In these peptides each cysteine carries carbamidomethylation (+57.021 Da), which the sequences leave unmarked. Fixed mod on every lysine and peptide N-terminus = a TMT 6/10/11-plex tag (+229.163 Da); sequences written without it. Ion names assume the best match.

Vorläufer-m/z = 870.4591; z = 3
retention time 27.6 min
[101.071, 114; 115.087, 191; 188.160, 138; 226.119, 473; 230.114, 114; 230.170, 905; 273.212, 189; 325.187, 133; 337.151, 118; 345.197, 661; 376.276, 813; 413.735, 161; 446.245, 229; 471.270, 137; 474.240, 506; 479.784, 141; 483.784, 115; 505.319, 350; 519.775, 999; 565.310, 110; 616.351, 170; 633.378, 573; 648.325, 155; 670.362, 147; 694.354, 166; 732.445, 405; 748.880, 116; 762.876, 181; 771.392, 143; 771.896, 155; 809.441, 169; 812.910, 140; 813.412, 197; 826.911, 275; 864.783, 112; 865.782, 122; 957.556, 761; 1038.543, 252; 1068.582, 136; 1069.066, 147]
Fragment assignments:
ion	m/z
immonium Q	101.071
int. QP	226.119
int. TQ	230.114
tag ion	230.170
int. PQV	325.187
b1	345.197
y1	376.276
b5^2	413.735
a2	446.245
b2	474.240
y2	505.319
b7^2	519.775
int. PVRPD	565.310
y3-NH3	616.351
y3	633.378
b9^2	648.325
b4	670.362
y4	732.445
b11^2	762.876
b5-NH3	809.441
b12^2	826.911
p-NH3^3	864.783
y6	957.556
b7	1038.543
Peptide call: DEPVRPDQETQQPQVQEK [99%]
Modified residues: only the fixed ones | Calculated monoisotopic mass: 2608.3499 Da | Share of listed intensity explained: 79% | Bond coverage: 12 of 17 | Neutral mass: 2608.355 Da | Residues the ladder does not order: P3-V4, P6-D7, Q8-E9, T10-Q11, P13-Q14

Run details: Material from Mus musculus was analysed. The sample: strain: C57BL/6 background; material: tibialis anterior muscle; health: mixed: healthy and Duchenne muscular dystrophy models; multiplexed genotypes: wild type, mdx, mdx52 (3 mice each); fraction: IEF fraction 23. Proteolysis was carried out with trypsin. Fragmentation was carried out by HCD, with Q Exactive as the instrument.